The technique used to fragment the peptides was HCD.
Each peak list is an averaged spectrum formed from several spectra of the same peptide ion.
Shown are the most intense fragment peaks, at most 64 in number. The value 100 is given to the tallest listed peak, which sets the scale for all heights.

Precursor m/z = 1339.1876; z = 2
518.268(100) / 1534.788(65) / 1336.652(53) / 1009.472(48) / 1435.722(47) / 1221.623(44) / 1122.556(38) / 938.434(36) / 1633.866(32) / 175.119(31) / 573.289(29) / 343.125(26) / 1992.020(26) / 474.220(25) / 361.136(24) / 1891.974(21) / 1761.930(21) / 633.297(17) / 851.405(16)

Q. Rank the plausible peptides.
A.
  IVDSSALTEQVVVDVLASAFDSAGQR: 99%

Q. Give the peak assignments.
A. 175.119 = y1 | 361.136 = internal DSSA | 518.268 = y5 | 573.289 = b6 | 633.297 = y6 | 851.405 = y8 | 938.434 = y9 | 1009.472 = y10 | 1122.556 = y11 | 1221.623 = y12 | 1336.652 = y13 | 1435.722 = y14 | 1534.788 = y15 | 1633.866 = y16 | 1761.930 = y17 | 1992.020 = y19

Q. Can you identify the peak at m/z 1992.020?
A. The identity of the m/z 1992.020 peak is y19: the last 19 residues (TEQVVVDVLASAFDSAGQR), charge 1+.

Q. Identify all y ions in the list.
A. y1, y5, y6, y8, y9, y10, y11, y12, y13, y14, y15, y16, y17 and y19.

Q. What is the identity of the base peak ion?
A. m/z 518.268, ion y5, the last 5 residues (SAGQR), charge 1+.